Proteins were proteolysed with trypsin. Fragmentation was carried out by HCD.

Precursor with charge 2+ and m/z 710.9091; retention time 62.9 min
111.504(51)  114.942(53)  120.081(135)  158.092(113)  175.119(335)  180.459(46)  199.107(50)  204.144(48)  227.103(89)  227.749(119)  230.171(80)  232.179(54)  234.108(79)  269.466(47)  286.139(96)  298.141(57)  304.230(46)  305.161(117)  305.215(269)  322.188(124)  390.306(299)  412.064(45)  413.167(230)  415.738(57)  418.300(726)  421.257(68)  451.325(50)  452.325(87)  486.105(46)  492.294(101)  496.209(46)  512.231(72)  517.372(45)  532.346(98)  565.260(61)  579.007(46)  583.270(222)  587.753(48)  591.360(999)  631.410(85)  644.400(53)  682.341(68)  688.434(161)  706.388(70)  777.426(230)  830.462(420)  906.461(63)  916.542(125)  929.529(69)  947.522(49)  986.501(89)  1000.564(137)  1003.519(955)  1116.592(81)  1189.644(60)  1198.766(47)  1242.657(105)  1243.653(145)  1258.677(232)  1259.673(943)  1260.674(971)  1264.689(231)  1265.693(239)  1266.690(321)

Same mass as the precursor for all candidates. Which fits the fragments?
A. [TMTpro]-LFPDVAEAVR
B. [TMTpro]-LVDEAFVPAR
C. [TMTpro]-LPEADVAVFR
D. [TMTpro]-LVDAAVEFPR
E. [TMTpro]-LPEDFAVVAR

[TMTpro]-LPEADVAVFR, listed as C. Series b and y, matched ions: 3 for A, 4 for B, 14 for C, 4 for D and 6 for E.

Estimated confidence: 99%
Fragment annotation:
imm F 120.081
y1-NH3 158.092
y1 175.119
internal PE-CO 199.107
internal PE 227.103
internal ADV 286.139
internal PEA 298.141
y2-NH3 305.161
intact tag 305.215
y2 322.188
a1 390.306
internal PEAD 413.167
b1 418.300
y3 421.257
y4 492.294
internal PEADVA 583.270
y5 591.360
b3 644.400
y6 706.388
y7 777.426
b5 830.462
y8 906.461
b6 929.529
y9-NH3 986.501
b7 1000.564
y9 1003.519